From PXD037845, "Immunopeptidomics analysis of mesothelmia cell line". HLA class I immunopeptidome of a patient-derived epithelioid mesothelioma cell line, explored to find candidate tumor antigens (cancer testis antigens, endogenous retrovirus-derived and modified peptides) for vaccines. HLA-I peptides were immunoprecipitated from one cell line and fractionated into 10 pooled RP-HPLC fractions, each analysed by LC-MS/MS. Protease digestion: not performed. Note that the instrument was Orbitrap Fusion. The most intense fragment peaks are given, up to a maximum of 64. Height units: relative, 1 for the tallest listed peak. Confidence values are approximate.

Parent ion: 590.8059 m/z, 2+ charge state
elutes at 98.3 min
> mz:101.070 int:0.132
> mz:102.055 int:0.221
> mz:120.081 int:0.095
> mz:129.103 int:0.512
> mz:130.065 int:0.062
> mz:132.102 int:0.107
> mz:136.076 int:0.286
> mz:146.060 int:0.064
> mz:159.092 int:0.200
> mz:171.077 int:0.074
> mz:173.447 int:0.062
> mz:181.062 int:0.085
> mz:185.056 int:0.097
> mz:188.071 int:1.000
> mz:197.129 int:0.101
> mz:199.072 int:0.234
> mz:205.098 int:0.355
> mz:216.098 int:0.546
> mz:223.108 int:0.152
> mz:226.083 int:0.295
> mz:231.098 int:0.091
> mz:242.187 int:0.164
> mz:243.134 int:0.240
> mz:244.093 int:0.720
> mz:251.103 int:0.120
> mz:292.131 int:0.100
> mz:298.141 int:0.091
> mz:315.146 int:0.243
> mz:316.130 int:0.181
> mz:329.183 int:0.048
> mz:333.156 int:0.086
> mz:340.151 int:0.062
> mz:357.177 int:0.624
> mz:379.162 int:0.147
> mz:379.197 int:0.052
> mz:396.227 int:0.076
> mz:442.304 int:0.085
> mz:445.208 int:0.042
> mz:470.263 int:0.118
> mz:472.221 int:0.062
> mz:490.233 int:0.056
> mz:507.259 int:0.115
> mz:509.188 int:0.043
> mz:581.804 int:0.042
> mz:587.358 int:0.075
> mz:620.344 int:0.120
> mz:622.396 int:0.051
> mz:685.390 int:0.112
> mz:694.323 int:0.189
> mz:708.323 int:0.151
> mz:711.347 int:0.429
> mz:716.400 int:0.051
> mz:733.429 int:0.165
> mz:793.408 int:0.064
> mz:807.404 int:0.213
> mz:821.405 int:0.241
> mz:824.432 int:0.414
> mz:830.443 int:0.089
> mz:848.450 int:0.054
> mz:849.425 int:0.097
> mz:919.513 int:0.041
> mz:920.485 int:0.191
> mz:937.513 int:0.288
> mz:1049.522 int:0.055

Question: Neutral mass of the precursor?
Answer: In daltons, 1179.597, from (m/z − 1.00728) × 2.

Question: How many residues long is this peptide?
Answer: 9 residues in total.

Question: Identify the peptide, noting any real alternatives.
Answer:
1. NELLKSYQW	0.99

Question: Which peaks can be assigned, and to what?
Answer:
  101.070 immonium Q
  102.055 immonium E
  136.076 immonium Y
  159.092 immonium W
  205.098 y(1)+
  216.098 a(2)+
  223.108 internal-SY-CO
  226.083 b(2)-H2O+
  242.187 internal-LK
  243.134 internal-EL
  244.093 b(2)+
  251.103 internal-SY
  292.131 internal-YQ
  315.146 y(2)-H2O+
  316.130 y(2)-NH3+
  329.183 a(3)+
  333.156 y(2)+
  340.151 b(3)-NH3+
  357.177 b(3)+
  379.162 internal-SYQ
  379.197 internal-KSY
  442.304 internal-LLKS
  470.263 b(4)+
  507.259 internal-KSYQ
  581.804 prec-H2O++
  685.390 b(6)+
  694.323 y(5)-NH3+
  711.347 y(5)+
  807.404 y(6)-NH3+
  824.432 y(6)+
  830.443 b(7)-H2O+
  848.450 b(7)+
  919.513 y(7)-H2O+
  920.485 y(7)-NH3+
  937.513 y(7)+

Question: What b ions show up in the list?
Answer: b2, b3, b4, b6 and b7.

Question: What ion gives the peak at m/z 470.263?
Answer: The identity of the m/z 470.263 peak is b(4)+: the first 4 residues (NELL), charge 1+.

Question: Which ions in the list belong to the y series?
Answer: y1, y2, y5, y6 and y7.

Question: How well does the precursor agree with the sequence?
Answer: The calculated m/z equals 590.8035; accordingly, the error equals +4.1 ppm.